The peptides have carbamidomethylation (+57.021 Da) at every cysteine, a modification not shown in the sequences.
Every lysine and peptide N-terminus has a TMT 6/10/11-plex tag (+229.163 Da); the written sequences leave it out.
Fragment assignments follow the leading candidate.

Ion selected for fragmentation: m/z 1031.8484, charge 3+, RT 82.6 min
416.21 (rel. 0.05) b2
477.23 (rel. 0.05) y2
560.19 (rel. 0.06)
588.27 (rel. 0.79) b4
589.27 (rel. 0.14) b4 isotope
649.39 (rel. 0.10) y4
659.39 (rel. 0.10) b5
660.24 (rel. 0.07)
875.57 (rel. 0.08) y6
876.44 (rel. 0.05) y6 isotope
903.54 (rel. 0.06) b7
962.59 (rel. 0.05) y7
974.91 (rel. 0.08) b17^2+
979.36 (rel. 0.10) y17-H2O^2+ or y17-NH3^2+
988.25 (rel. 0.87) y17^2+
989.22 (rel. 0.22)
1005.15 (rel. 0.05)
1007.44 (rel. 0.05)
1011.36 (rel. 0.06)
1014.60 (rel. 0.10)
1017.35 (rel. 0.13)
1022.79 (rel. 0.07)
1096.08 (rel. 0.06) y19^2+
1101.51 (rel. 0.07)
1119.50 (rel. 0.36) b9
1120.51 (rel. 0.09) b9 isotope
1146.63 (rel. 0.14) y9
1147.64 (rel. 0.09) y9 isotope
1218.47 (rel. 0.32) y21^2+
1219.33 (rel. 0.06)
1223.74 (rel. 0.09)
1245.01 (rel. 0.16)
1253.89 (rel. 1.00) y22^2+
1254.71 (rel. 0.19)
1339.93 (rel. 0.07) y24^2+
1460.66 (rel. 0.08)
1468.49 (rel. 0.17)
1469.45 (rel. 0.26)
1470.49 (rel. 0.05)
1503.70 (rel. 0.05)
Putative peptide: GEGDAPFSEPGTTSTQRPSSPETATK
Confidence in the match: strong, 90%
Modified residues: only the fixed ones
Calculated mass: 3092.5304 Da
Error: -2.3 ppm
Intensity explained: 70%
Bond coverage: 10 of 25
Protein: Serine/arginine repetitive matrix protein 2 (SRRM2, Q9UQ35)
Order not fixed by the main ion series: G1-E2, G3-D4, P6-F7, S8-E9, P10-R17, P18-S19, P21-E22, T23-A24, T25-K26

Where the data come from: The specimen is from Homo sapiens. Reduction with DTT, chloroacetamide alkylation, trypsin digestion, C18 desalting, TMT10plex labeling, pooled, high-pH reversed-phase fractionation into 8 fractions; nano-LC C18 50 cm, Orbitrap Fusion, multinotch SPS-MS3 quantitation. The proteins were cleaved with trypsin. The peptide ions were fragmented by CID; the mass spectrometer was Orbitrap Fusion. Expect fragment mass errors of up to 0.5 m/z.